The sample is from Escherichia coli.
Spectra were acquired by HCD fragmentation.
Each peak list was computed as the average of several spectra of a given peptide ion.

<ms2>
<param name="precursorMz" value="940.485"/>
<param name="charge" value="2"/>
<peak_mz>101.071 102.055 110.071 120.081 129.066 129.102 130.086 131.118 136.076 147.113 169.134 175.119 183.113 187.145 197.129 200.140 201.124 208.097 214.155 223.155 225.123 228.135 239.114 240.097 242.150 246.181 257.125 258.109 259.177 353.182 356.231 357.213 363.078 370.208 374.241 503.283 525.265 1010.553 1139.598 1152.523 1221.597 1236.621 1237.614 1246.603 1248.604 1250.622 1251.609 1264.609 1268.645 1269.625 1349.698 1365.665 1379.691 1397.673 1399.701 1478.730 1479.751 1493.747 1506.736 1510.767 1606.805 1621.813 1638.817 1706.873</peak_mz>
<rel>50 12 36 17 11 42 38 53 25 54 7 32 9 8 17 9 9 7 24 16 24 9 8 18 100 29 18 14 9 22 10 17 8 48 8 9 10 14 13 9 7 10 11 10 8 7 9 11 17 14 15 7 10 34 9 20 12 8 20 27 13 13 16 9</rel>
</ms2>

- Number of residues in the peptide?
  Length: 16 residues.

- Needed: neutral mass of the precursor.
  1878.955 Da, i.e. (m/z − 1.00728) × 2.

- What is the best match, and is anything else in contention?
  LQQIEEETGLTIEQVK plus a sodium ion in place of a proton (+21.982 Da), site not determined
Match confidence: firm, 99%

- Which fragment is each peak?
  242.150: b2, 147.113: y1, 101.071: imm(Q), 370.208: b3, 129.102: y1-H2O, 130.086: y1-NH3, 1397.673: y12, 246.181: y2, 1510.767: y13, 214.155: a2, 225.123: b2-NH3, 353.182: b3-NH3, 1478.730: a13, 1506.736: b13, 257.125: int(QQ), 240.097: int(EQ-H2O), 1268.645: y11, 357.213: y3-NH3, 1638.817: y14, 258.109: int(EQ), 1621.813: y14-NH3, 1139.598: y10, 102.055: imm(E), 1479.751: a13 isotope, 1264.609: b11, 1237.614: a11 isotope, 1236.621: a11, 1379.691: y12-H2O, 1246.603: b11-H2O, 356.231: y3-H2O, 503.283: y4, 1251.609: y11-NH3, 200.140: int(QV-CO), 228.135: int(QV), 1493.747: y13-NH3, 374.241: y3, 1250.622: y11-H2O

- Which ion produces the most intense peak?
  m/z 242.150 is identified as b2, representing the first 2 residues (LQ), charge 1+.

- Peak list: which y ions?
  y1, y2, y3, y4, y10, y11, y12, y13 and y14.

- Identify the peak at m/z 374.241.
  The identity of the m/z 374.241 peak is y3: the last 3 residues (QVK), charge 1+.

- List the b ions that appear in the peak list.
  b2, b3, b11 and b13.